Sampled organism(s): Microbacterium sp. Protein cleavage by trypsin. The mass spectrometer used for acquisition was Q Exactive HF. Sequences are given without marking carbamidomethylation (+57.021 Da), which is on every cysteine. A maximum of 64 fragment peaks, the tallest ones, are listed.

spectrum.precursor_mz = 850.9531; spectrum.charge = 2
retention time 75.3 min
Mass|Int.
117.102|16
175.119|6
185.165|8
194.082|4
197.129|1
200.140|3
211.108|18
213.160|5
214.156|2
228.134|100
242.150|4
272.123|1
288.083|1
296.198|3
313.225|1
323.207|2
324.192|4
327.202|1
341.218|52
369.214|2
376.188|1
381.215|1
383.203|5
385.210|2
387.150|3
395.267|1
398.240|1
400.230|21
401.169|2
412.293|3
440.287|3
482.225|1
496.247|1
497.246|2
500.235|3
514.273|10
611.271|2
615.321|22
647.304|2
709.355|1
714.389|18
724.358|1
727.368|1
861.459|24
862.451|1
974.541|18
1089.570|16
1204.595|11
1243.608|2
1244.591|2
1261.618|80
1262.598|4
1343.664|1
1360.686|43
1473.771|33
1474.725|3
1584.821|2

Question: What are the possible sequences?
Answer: VQLVGDDLFVTNPQR [99%]

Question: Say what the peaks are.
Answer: 228.134 [b2], 1261.618 [y11], 341.218 [b3], 1360.686 [y12], 1473.771 [y13], 861.459 [y7], 615.321 [y5], 400.230 [y3], 974.541 [y8], 714.389 [y6], 211.108 [b2-NH3], 1089.570 [y9], 1204.595 [y10], 514.273 [y4], 185.165 [internal LV-CO], 175.119 [y1], 383.203 [y3-NH3], 213.160 [internal LV], 242.150 [internal QL], 324.192 [b3-NH3], 412.293 [a4], 200.140 [a2], 440.287 [b4], 387.150 [internal VGDD], 214.156 [internal QL-CO], 385.210 [internal LVGD], 401.169 [internal GDDL], 497.246 [y4-NH3], 1243.608 [y11-H2O], 323.207 [b3-H2O], 1244.591 [y11-NH3], 709.355 [b7-H2O], 288.083 [internal GDD], 272.123 [internal VGD], 376.188 [internal DLF], 1343.664 [y12-NH3], 398.240 [internal QLVG], 727.368 [b7], 313.225 [a3]

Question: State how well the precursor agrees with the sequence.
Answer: The computed m/z is 850.9519; the error is therefore +1.4 ppm.

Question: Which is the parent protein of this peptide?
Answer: Phosphopyruvate hydratase (eno, A0ACD4B373, Microbacterium maritypicum), residues 305 to 319.

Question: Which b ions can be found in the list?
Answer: b2, b3, b4 and b7.

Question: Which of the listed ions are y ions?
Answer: y1, y3, y4, y5, y6, y7, y8, y9, y10, y11, y12 and y13.